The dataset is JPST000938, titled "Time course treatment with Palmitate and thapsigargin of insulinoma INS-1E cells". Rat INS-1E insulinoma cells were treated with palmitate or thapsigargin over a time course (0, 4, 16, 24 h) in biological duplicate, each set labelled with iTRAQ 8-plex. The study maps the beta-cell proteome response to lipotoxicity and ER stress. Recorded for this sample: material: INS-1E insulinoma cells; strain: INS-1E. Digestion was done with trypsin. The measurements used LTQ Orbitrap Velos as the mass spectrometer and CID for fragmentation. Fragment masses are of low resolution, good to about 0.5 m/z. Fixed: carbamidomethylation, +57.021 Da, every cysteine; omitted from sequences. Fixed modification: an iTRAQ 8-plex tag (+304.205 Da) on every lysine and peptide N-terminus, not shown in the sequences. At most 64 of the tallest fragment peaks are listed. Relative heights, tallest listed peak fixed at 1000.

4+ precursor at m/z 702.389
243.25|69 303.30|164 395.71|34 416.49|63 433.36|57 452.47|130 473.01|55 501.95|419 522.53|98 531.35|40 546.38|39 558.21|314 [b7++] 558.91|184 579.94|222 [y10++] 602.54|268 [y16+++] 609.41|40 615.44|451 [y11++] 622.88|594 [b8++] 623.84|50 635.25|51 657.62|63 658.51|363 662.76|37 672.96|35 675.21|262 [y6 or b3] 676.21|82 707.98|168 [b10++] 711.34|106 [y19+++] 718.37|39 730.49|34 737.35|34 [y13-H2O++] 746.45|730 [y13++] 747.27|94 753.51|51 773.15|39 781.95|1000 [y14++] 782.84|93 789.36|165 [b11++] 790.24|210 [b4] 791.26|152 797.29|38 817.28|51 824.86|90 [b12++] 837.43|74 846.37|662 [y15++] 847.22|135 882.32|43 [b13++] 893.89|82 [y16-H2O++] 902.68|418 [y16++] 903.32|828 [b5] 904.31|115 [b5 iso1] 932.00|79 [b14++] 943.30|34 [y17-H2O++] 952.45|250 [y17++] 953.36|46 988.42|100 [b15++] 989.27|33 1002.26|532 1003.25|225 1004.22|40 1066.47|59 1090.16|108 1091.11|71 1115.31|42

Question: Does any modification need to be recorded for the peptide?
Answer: None.

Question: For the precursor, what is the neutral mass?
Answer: In daltons, 2805.527, from (m/z − 1.00728) × 4.

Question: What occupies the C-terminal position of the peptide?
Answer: Arginine [R].

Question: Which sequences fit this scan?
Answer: QLEDLVIEAVYADVLRGSLDQR (confidence 99%)

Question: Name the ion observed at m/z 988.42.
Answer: The peak at m/z 988.42 belongs to b15++, i.e. the first 15 residues (QLEDLVIEAVYADVL), charge 2+.

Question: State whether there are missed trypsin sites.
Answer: Uncut after R16; total 1.